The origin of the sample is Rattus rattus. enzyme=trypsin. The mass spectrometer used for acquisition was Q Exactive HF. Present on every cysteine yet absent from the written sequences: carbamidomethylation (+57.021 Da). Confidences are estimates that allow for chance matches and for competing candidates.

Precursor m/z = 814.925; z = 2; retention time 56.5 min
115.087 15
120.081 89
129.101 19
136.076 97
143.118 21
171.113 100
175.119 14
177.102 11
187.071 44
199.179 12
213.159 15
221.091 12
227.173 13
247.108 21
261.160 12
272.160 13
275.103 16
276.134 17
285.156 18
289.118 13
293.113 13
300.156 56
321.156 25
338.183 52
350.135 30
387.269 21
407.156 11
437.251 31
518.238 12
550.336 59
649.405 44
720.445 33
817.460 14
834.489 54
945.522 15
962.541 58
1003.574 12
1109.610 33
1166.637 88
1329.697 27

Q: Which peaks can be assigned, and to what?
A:
171.113,b2
136.076,imm. Y
120.081,imm. F
1166.637,y10
550.336,y4
962.541,y8
300.156,b3
834.489,y7
338.183,y2
187.071,int GE
649.405,y5
1109.610,y9
720.445,y6
437.251,y3
350.135,int GEY
1329.697,y11
321.156,y2-NH3
143.118,a2
285.156,int NAV
276.134,int FQ
275.103,int EY-H2O
945.522,y8-NH3
213.159,int VL
817.460,y7-NH3
293.113,int EY
272.160,a3
221.091,int YG
407.156,int GEYG

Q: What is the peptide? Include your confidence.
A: LGEYGFQNAVLVRY, almost certain

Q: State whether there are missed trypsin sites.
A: The peptide has 1, after R13.